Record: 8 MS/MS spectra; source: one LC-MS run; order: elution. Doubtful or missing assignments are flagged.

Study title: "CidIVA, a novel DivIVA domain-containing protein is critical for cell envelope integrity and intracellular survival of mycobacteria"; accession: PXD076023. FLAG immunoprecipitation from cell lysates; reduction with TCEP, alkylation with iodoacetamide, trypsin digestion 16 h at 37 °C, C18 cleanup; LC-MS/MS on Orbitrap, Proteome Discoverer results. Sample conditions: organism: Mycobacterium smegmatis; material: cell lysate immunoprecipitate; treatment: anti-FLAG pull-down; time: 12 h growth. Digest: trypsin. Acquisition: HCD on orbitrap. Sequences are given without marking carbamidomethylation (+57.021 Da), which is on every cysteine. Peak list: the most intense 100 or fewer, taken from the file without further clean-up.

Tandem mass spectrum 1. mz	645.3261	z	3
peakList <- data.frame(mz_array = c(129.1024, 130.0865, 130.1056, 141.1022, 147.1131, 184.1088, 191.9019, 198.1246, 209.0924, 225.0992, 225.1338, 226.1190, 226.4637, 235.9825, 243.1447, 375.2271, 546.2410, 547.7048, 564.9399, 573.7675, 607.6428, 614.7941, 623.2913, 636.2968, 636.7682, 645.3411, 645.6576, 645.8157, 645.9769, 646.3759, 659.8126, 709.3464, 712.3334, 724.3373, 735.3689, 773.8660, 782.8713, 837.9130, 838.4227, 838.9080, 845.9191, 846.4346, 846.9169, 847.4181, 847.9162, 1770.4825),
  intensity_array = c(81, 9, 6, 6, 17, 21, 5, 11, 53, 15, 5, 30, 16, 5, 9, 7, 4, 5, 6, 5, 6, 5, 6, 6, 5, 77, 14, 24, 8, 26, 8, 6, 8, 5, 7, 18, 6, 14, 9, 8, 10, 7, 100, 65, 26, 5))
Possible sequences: unidentified

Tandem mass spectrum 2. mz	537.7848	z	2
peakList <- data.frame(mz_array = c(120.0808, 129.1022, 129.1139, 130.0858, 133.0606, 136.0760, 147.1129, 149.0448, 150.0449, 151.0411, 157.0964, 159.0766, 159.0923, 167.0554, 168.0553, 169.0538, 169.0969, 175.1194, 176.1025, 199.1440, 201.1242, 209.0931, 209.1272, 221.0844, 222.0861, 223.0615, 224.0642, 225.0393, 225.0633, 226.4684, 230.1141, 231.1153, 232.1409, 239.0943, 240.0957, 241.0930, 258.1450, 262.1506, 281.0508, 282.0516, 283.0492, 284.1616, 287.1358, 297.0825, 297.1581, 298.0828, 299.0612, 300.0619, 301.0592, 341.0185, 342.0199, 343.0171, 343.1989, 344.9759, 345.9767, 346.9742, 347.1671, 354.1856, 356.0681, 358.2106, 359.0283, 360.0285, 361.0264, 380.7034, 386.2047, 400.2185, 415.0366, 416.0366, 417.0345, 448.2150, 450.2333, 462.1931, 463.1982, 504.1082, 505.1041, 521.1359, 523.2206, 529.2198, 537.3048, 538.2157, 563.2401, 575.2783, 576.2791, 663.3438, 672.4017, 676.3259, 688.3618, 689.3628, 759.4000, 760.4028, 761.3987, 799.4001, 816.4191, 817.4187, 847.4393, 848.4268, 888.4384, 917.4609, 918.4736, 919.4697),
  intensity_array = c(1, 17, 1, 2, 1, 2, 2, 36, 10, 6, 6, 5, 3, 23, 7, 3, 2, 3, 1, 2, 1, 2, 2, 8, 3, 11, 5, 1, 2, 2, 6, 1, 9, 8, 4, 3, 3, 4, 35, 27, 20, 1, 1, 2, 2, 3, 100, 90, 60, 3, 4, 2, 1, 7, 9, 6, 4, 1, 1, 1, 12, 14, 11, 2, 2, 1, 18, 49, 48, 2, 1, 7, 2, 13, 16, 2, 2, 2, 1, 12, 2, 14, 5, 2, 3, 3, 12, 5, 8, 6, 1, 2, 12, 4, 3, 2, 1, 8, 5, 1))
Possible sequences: unassigned
A peptide near this m/z would explain some peaks: GVTGALIDDGR (2+, m/z 537.28): b_2 157.0964, y_1 175.1194, y_2 232.1409, b_3 258.1450, y_3 347.1671, b_5 386.2047, y_4 462.1931, y_5 575.2783, y_6 688.3618, y_7 759.4000, y_8 816.4191

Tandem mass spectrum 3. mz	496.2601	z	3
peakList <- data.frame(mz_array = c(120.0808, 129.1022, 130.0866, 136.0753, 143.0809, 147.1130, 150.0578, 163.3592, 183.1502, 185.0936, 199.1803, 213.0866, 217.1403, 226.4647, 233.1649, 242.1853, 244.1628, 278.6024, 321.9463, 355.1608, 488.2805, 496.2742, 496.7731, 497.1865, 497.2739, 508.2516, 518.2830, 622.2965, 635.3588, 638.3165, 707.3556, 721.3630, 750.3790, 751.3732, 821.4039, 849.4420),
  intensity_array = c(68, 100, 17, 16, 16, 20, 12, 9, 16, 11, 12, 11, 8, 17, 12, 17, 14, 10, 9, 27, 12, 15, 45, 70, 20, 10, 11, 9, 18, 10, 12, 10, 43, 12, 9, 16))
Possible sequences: no reliable match

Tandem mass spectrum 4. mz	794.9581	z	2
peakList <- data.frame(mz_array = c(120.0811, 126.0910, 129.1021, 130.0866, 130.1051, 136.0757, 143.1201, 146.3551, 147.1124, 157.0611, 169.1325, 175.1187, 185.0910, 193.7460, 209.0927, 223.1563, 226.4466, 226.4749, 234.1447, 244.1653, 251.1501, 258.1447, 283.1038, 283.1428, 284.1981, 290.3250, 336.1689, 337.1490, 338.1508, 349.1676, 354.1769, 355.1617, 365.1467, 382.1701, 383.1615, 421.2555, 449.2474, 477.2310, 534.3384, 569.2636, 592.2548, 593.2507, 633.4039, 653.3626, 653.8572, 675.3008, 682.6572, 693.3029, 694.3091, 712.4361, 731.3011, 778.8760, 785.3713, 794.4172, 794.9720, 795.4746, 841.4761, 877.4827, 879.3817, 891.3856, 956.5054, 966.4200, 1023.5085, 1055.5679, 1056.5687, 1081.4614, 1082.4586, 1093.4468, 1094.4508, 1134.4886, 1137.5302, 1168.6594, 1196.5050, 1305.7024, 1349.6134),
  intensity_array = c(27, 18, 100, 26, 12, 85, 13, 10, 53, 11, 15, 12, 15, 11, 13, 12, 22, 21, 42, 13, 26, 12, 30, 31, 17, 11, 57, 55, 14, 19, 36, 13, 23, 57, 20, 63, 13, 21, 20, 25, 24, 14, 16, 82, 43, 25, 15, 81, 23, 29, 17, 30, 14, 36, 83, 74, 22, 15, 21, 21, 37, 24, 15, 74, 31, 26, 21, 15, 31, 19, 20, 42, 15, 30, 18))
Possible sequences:
- LK(ac)HLVDEPQNLIK, probability 0.55
- (ac)-LKHLVDEPQNLIK, probability 0.40
Fragment assignments (top candidate):
immonium K(ac)-NH3 126.0910
y_1-H2O 129.1021
y_1-NH3 130.0866
y_1-H2O isotope 130.1051
y_1 147.1124
b_2 284.1981
internal-EPQ-H2O 337.1490
internal-EPQ-H2O isotope 338.1508
internal-EPQ 355.1617
b_3 421.2555
b_4 534.3384
b_5 633.4039
y_11++ 653.3626
y_6 712.4361
y_7 841.4761
b_7 877.4827
y_8 956.5054
y_9 1055.5679
y_9 isotope 1056.5687
y_10 1168.6594
y_11 1305.7024

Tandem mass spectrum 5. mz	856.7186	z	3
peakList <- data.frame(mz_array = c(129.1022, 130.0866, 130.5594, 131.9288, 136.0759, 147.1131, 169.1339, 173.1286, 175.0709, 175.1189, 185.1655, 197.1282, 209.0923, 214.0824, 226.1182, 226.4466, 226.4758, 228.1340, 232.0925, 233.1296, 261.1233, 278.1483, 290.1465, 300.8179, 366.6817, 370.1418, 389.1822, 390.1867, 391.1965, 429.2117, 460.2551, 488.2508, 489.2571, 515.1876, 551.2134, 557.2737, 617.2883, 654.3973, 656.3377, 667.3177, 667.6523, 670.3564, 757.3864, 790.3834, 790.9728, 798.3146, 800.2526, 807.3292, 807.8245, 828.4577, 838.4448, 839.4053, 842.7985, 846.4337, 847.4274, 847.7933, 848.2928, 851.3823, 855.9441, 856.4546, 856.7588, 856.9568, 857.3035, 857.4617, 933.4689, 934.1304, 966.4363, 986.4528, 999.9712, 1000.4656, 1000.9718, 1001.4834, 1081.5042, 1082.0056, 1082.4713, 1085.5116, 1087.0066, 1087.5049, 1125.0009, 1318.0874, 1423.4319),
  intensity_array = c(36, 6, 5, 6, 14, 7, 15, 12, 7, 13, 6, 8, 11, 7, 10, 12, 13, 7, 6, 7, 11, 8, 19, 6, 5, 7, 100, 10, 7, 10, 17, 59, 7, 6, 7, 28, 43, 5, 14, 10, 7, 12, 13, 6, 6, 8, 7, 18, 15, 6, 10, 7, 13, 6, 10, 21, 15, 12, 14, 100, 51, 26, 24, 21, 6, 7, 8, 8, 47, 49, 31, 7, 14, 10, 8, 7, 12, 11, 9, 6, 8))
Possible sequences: no reliable match

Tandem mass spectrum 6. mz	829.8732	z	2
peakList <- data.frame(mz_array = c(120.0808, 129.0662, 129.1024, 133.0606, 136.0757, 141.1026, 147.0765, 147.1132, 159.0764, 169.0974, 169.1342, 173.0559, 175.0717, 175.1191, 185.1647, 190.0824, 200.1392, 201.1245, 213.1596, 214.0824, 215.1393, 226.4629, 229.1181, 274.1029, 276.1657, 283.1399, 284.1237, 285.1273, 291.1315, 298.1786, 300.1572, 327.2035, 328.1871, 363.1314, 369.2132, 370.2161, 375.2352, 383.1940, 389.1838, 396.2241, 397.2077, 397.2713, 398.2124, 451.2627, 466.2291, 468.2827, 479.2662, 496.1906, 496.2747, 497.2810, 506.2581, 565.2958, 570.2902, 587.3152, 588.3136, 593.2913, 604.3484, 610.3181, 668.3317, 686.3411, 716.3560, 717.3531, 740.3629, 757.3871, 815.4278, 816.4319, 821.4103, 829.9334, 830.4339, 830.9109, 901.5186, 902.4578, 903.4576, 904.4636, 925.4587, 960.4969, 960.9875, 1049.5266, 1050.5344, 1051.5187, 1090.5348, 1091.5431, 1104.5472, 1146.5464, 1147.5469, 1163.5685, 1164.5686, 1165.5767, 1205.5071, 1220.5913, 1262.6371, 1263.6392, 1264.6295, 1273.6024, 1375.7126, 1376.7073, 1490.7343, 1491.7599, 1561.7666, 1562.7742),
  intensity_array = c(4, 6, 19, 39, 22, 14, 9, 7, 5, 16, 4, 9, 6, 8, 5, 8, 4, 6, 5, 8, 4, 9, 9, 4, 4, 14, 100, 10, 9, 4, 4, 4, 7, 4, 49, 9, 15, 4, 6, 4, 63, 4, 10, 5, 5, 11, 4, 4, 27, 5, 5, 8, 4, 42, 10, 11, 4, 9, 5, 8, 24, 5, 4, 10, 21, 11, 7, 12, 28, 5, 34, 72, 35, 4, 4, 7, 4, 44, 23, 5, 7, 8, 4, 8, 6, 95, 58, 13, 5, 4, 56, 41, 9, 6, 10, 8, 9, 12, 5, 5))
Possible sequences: unidentified

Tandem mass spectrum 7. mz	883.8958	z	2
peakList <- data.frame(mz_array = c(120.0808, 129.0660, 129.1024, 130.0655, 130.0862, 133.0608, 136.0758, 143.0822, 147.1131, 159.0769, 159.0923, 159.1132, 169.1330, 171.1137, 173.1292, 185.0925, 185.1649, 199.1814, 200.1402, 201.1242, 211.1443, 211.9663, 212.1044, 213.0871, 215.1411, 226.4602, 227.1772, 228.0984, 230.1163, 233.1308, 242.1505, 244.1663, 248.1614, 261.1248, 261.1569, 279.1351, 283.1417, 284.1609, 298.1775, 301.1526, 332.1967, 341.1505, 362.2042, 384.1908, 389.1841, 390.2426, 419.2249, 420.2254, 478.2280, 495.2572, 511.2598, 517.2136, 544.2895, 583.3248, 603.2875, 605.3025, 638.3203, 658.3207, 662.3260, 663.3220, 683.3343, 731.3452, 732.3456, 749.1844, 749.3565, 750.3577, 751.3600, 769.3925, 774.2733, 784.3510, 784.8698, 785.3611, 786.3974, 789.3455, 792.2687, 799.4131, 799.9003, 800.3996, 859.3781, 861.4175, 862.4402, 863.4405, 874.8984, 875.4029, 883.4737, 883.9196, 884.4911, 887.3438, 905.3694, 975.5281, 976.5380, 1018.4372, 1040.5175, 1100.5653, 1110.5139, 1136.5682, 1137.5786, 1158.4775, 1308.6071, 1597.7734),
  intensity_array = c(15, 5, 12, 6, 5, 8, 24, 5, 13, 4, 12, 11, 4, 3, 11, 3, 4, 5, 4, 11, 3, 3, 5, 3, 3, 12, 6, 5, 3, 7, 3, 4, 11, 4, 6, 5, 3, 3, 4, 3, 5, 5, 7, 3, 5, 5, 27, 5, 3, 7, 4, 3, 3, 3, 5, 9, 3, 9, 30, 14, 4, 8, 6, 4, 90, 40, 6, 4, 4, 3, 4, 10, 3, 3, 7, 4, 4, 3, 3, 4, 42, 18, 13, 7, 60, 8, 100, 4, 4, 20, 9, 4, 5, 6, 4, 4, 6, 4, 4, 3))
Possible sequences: no confident match

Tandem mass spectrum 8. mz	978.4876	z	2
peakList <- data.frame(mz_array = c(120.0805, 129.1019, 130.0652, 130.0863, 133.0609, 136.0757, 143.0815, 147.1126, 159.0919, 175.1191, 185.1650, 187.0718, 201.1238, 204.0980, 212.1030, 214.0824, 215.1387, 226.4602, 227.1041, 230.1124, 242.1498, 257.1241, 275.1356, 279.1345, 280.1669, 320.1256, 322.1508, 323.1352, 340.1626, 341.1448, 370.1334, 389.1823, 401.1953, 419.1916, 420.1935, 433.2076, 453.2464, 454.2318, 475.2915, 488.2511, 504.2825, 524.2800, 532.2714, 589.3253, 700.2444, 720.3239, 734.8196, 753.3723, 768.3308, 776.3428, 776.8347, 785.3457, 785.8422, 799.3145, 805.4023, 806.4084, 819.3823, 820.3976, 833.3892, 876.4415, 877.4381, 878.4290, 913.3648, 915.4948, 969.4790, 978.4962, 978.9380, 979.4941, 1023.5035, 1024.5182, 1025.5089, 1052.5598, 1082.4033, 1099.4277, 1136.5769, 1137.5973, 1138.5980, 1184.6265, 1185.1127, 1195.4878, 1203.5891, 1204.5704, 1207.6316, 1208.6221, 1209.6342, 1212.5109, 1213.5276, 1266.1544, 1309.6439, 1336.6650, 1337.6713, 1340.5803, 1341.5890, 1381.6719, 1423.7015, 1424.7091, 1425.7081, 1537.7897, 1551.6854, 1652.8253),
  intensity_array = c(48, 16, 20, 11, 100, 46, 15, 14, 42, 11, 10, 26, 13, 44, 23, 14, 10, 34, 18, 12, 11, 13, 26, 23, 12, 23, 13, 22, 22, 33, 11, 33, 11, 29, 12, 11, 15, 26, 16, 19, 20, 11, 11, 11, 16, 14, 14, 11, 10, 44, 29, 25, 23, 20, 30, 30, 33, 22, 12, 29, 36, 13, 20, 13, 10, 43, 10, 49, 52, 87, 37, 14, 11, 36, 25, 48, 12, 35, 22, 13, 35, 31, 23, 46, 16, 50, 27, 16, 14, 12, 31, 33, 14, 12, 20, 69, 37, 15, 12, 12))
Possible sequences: no reliable match